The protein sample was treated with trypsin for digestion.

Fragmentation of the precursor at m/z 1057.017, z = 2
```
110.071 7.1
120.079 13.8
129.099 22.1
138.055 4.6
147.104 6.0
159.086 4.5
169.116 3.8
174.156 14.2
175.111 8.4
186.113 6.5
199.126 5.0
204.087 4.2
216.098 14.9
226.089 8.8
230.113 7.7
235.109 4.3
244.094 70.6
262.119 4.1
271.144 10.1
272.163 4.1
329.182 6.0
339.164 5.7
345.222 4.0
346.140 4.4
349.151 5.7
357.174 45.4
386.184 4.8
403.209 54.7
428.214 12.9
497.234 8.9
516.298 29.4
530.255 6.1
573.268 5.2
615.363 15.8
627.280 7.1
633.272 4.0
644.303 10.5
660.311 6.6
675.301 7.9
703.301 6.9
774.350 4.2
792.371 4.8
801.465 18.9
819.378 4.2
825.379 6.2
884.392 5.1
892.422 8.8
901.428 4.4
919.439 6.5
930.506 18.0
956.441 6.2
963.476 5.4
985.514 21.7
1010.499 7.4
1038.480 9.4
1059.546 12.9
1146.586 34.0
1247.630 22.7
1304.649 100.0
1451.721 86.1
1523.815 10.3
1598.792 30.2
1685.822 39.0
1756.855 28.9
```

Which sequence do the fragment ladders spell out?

Converting the precursor at m/z 1057.017 (2+) to neutral mass gives 2112.019 Da.

The y series is read from the C-terminus and starts from water plus a proton (19.018):
y ion 403.209: +384.191 = a stretch of undetermined residues
y ion 516.298: +113.089 = L/I
y ion 615.363: +99.065 = V
y ion 801.465: +186.102 = perhaps S + V (order unknown)
y ion 930.506: +129.041 = E
y ion 1059.546: +129.040 = E
y ion 1146.586: +87.040 = S
y ion 1247.630: +101.044 = T
y ion 1304.649: +57.019 = G
y ion 1451.721: +147.072 = F
y ion 1598.792: +147.071 = F
y ion 1685.822: +87.030 = S
y ion 1756.855: +71.033 = A
Step from the last y ion to MH+: 356.17 = a stretch of undetermined residues

Reading from the N-terminal end, the b series starts at a proton (1.007):
b2 244.094: +243.087 = perhaps D + Q, or E + N, or G + W (order unknown)
b3 357.174: +113.080 = L/I
b4 428.214: +71.040 = A

Result: (243.087 Da)LASFFGTSEE(186.102 Da)VL(384.191 Da), incomplete where a mass is shown. Any L could be I.

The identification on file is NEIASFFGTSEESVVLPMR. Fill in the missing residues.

243.087: NE, 243.086 by calculation
186.102: SV, 186.100 by calculation
384.191: PMR, 384.194 by calculation
Total: 2112.020 Da calculated, 2112.019 Da from the precursor.

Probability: 99%
What each peak is: y12 at 1304.649; y13 at 1451.721; b2 at 244.094; y3 at 403.209; b3 at 357.174; y15 at 1685.822; y10 at 1146.586; y14 at 1598.792; y4 at 516.298; y16 at 1756.855; y11 at 1247.630; y7 at 801.465; y8 at 930.506; y5 at 615.363; a2 at 216.098; imm F at 120.079; y9 at 1059.546; b4 at 428.214; b6-H2O at 644.303; b5-H2O at 497.234; a3 at 329.182; b3-H2O at 339.164; y3-NH3 at 386.184; internal SF at 235.109